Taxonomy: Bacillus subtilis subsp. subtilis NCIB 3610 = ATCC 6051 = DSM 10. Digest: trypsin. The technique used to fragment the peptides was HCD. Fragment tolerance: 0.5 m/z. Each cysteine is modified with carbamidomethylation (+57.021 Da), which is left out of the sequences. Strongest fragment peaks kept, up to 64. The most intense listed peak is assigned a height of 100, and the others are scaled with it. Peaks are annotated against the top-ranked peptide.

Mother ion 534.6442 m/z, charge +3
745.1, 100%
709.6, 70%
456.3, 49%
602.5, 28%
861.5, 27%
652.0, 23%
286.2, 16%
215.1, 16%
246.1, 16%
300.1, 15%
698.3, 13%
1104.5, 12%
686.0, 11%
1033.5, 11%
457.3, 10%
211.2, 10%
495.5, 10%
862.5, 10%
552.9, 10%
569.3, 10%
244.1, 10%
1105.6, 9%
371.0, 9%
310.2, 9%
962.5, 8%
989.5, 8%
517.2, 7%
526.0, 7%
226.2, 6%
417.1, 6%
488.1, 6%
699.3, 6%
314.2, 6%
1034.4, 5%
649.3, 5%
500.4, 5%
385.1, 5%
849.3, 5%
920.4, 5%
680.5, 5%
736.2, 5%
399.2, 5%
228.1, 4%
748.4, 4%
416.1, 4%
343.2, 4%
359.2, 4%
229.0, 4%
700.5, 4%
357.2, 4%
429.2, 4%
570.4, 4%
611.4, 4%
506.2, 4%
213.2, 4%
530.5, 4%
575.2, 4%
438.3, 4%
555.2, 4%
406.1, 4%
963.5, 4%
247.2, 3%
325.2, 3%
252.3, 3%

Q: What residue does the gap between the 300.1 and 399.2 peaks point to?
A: Gap 99.1: valine (V), residue mass 99.1.

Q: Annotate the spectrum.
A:
ion	m/z
y13^2	745.1
y12^2	709.6
y4	456.3
y10^2	602.5
y7	861.5
y11^2	652.0
y2	246.1
b3	300.1
y6	698.3
y9	1104.5
b9	1033.5
y4+i	457.3
y8^2	495.5
y7+i	862.5
y9^2	552.9
y5	569.3
y9+i	1105.6
y8	989.5
b9^2	517.2
y6+i	699.3
b9+i	1034.4
y6-H2O	680.5
b4	399.2
y2-H2O	228.1
y3	359.2
y5+i	570.4
y4-H2O	438.3

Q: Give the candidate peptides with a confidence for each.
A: IADVVDKYEIPLVK
Conf.: 99%

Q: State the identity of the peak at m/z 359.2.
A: m/z 359.2 corresponds to y3, i.e. the last 3 residues (LVK), charge 1+.

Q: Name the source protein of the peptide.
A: Nitrite reductase [NAD(P)H] (nasD, P42435), residues 580 to 593.

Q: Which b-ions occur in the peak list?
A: b3, b4 and b9.